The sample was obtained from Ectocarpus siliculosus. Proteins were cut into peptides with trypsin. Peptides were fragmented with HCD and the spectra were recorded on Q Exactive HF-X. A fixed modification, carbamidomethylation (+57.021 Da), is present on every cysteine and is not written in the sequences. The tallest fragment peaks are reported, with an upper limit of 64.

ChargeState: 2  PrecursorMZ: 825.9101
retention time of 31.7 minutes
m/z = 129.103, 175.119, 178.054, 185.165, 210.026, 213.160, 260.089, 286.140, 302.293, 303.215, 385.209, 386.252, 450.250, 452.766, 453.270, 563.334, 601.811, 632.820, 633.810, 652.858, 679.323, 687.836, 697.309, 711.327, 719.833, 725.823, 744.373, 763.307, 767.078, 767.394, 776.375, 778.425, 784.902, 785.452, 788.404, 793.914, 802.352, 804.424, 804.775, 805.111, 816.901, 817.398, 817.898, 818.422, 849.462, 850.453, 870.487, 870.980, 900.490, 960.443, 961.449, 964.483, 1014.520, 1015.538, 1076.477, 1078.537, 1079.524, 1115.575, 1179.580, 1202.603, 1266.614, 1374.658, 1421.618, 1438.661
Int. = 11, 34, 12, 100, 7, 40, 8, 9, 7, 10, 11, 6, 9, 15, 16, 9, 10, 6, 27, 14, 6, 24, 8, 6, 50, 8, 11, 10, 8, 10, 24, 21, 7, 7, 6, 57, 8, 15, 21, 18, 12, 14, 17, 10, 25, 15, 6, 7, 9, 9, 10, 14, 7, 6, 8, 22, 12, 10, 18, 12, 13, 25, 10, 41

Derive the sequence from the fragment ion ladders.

The precursor is at m/z 825.9101, its charge is 2+, and its neutral mass is 1649.806 Da.

Beginning at water plus a proton (19.018), read the y ions from the C-terminus:
y1 175.119: +156.101 = R
y2 303.215: +128.096 = K
y3 450.250: +147.035 = M(+15.99)
y4 563.334: +113.084 = L/I
y6 778.425: +215.091 = a gap (could be N + T, or Q + S, in either order)
y7 849.462: +71.037 = A
y8 964.483: +115.021 = D
y9 1078.537: +114.054 = N
y10 1179.580: +101.043 = T
y11 1266.614: +87.034 = S
y13 1438.661: +172.047 = a gap (could be D + G, in either order)
From the last y ion up to MH+: 212.15 = a gap (could be L/I + V, in either order)

b series, N-terminal end first, starting from the mass of a proton (1.007):
b2 213.160: +212.153 = a gap (could be L/I + V, in either order)
b4 385.209: +172.049 = a gap (could be D + G, in either order)
b? 802.352: +417.143 = residues not identified by this step

From these steps alone: [212.153][172.049]STNDA[215.091]LM(+15.99)KR. L stands for leucine or isoleucine, which have the same mass.

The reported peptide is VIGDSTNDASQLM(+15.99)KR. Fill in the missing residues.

Gap 212.153 -> VI (212.152)
Gap 172.049 -> GD (172.048)
Gap 215.091 -> SQ (215.091)
Total: 1649.804 Da calculated, 1649.806 Da from the precursor.

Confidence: very high, 99%
Fragment matches: 175.119: y1; 303.215: y2; 450.250: y3; 563.334: y4; 778.425: y6; 849.462: y7; 964.483: y8; 1078.537: y9; 1179.580: y10; 1266.614: y11; 633.810: y11++; 1438.661: y13; 719.833: y13++; 776.375: y14++; 213.160: b2; 385.209: b4; 802.352: b8; 386.252: y3-CH4SO; 900.490: y8-CH4SO; 1115.575: y10-CH4SO; 601.811: y11-CH4SO++; 1374.658: y13-CH4SO; 687.836: y13-CH4SO++; 711.327: y13-NH3++; 744.373: y14-CH4SO++; 185.165: a2; 793.914: precursor-CH4SO++; 816.901: precursor-H2O++; 817.398: precursor-NH3++; 260.089: int GDS; 286.140: int IGD; 817.898: precursor-NH3++ M+1